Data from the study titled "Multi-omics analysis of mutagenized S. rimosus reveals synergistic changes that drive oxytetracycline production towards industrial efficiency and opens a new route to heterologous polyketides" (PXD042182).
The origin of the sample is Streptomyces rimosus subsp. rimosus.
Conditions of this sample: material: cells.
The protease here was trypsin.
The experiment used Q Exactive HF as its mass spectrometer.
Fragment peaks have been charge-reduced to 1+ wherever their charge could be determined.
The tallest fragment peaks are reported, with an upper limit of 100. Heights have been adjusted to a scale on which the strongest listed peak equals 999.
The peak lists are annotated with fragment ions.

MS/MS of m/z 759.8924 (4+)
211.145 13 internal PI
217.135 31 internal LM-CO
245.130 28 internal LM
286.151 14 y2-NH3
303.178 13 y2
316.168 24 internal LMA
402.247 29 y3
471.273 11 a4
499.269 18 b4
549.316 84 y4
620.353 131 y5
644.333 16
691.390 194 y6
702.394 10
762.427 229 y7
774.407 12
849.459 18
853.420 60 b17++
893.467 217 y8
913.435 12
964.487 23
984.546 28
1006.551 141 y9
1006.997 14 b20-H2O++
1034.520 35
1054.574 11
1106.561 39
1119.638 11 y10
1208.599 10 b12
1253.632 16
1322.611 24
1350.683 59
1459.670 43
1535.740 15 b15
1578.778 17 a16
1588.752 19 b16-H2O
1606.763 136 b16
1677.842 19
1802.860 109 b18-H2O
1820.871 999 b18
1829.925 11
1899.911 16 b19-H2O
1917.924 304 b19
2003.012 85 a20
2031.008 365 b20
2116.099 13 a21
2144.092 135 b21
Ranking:
1. ITFHGTGGHGSRPETAVDPILMAAAFVQR	0.99
Formula: C134H210N40O39S; Calculated monoisotopic mass: 3035.5400 Da; Precursor mass error: +0.2 ppm; Matched intensity: 90%; Cleavages seen: 15 of 28; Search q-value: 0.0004; From protein: Hydrolase YxeP (yxeP3, A0ABY3Z4G2); Position in protein: 198-226; Precursor neutral mass: 3035.540 Da; Order not fixed by the main ion series: I1-H4, G5-R12, P13-T15, Q28-R29